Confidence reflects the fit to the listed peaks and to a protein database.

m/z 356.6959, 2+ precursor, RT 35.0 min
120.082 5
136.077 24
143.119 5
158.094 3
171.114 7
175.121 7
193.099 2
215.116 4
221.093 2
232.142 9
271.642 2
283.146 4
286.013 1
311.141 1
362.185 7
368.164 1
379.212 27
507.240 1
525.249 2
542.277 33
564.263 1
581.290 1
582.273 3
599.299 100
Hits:
#1 LGYFGR	0.99
Monoisotopic mass: 711.3704 Da
Precursor error: +9.6 ppm
Explained intensity: 98%
Cleavages seen: 5 of 5
Source protein: RalBP1-associated Eps domain-containing protein 1 (REPS1, Q96D71)
Taxon: Homo sapiens
Measured neutral mass: 711.377 Da
Stretches of unproven order: none
Matched peaks:
| m/z | ion |
|---|---|
| 175.12 | y1 |
| 232.14 | y2 |
| 379.21 | y3 |
| 542.28 | y4 |
| 271.64 | y4(2+) |
| 599.30 | y5 |
| 171.11 | b2 |
| 158.09 | y1-NH3 |
| 215.12 | y2-NH3 |
| 362.19 | y3-NH3 |
| 525.25 | y4-NH3 |
| 582.27 | y5-NH3 |
| 143.12 | a2 |
| 193.10 | int GY-CO |
| 221.09 | int GY |
| 283.15 | int YF-CO |
| 311.14 | int YF |
| 368.16 | int GYF |
| 120.08 | F immonium |
| 136.08 | Y immonium |

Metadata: The biological source of the sample is Homo sapiens. The protease used was trypsin. Peptide fragmentation: HCD.